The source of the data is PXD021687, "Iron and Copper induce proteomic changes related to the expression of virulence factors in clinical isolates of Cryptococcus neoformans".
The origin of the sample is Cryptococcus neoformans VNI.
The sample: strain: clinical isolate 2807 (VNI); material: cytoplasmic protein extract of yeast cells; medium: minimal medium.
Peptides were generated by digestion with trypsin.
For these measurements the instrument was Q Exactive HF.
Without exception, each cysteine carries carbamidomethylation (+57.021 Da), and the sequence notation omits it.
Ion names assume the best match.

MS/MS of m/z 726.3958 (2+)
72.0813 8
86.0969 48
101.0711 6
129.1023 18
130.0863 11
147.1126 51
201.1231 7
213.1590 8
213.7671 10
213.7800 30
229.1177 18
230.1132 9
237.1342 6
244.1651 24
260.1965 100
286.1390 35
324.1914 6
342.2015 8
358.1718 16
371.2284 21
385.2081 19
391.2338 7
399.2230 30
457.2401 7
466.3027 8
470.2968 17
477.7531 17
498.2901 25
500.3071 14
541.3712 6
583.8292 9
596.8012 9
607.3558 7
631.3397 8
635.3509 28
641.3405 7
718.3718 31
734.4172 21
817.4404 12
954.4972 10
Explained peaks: y1 +K 147.1126, y2 +I 260.1965, y6 631.3397, y7 +S 718.3718, y8 +V 817.4404, y9 +H 954.4972, y9 2+ 477.7531, y11 2+ +LV 583.8292, y12 2+ +D 641.3405, b3 +LGD 286.1390, b4 +L 399.2230, b5 +V 498.2901, b6 +H 635.3509, b7 +V 734.4172, b12 2+ 596.8012, y1-H2O 129.1023, y1-NH3 130.0863, a4 371.2284, a5 470.2968, a6 607.3558, int. DL-CO 201.1231, int. LV 213.1590, int. DL 229.1177, int. SAA 230.1132, int. VH 237.1342, int. GDLV 385.2081, imm V 72.0813, imm L/I 86.0969
Proposed peptides:
  LGDLVHVSAANDIK (secure)
Molecular formula: C63H106N18O21 | Theoretical neutral mass: 1450.7780 Da | Intensity explained: 81% | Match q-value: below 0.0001 | Order taken from the database: L1-G2, A9-D12